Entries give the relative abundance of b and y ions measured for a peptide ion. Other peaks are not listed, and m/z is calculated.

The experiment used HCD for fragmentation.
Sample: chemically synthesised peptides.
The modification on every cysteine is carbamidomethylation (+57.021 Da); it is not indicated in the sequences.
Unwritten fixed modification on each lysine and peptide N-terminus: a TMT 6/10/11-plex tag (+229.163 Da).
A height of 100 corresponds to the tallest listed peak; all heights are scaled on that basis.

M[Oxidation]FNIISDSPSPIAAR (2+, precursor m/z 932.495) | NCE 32
- 175.1190=16 <y1>
- 246.1561=2 <y2>
- 317.1932=5 <y3>
- 377.2056=15 <b1>
- 524.2740=5 <b2>
- 527.3300=5 <y5>
- 638.3170=8 <b3>
- 711.4148=11 <y7>
- 751.4010=11 <b4>
- 798.4468=100 <y8>
- 864.4851=10 <b5>
- 913.4738=6 <y9>
- 951.5171=2 <b6>
- 1000.5058=23 <y10>
- 1066.5441=19 <b7>
- 1113.5898=23 <y11>
- 1153.5760=5 <b8>
- 1226.6740=6 <y12>
- 1337.6609=3 <b10>
- 1340.7168=8 <y13>
- 1487.7853=10 <y14>

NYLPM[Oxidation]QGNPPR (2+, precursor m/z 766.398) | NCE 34
- 175.1190=9 <y1>
- 272.1717=3 <y2>
- 344.2131=51 <b1>
- 369.2245=39 <y3>
- 456.7214=2 <y8^2+>
- 483.2674=4 <y4>
- 507.2765=72 <b2>
- 540.2889=8 <y5>
- 620.3605=100 <b3>
- 668.3475=7 <y6>
- 864.4487=3 <b5>
- 912.4356=17 <y8>
- 992.5073=1 <b6>
- 1025.5197=4 <y9>
- 1049.5287=1 <b7>
- 1163.5717=6 <b8>
- 1188.5830=3 <y10>

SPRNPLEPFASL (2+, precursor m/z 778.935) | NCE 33
- 219.1339=19 <y2>
- 317.2022=25 <b1>
- 447.7716=12 <b6^2+>
- 512.2928=100 <b7^2+>
- 534.2922=44 <y5>
- 560.8193=31 <b8^2+>
- 634.3535=62 <b9^2+>
- 669.8720=88 <b10^2+>
- 684.3990=12 <b4>
- 713.3880=50 <b11^2+>
- 1023.5784=31 <b7>
- 1240.6685=6 <y11>

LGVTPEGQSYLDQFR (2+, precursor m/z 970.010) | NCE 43
- 175.1190=48 <y1>
- 322.1874=13 <y2>
- 343.2543=47 <b1>
- 400.2757=100 <b2>
- 450.2459=93 <y3>
- 499.3441=47 <b3>
- 565.2729=7 <y4>
- 600.3918=33 <b4>
- 678.3569=4 <y5>
- 826.4872=6 <b6>
- 841.4203=3 <y6>
- 883.5087=3 <b7>
- 928.4523=3 <y7>
- 1011.5672=3 <b8>
- 1098.5992=2 <b9>
- 1113.5323=7 <y9>
- 1242.5750=1 <y10>
- 1339.6277=5 <y11>

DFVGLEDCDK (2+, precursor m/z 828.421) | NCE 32
- 345.1971=71 <b1>
- 376.2757=100 <y1>
- 491.3027=8 <y2>
- 492.2656=69 <b2>
- 591.3340=56 <b3>
- 648.3555=34 <b4>
- 651.3333=61 <y3>
- 761.4395=27 <b5>
- 766.3603=28 <y4>
- 890.4821=24 <b6>
- 895.4029=23 <y5>
- 1005.5090=44 <b7>
- 1008.4869=12 <y6>
- 1065.5084=64 <y7>
- 1164.5768=22 <y8>
- 1165.5397=11 <b8>
- 1280.5667=39 <b9>
- 1311.6453=26 <y9>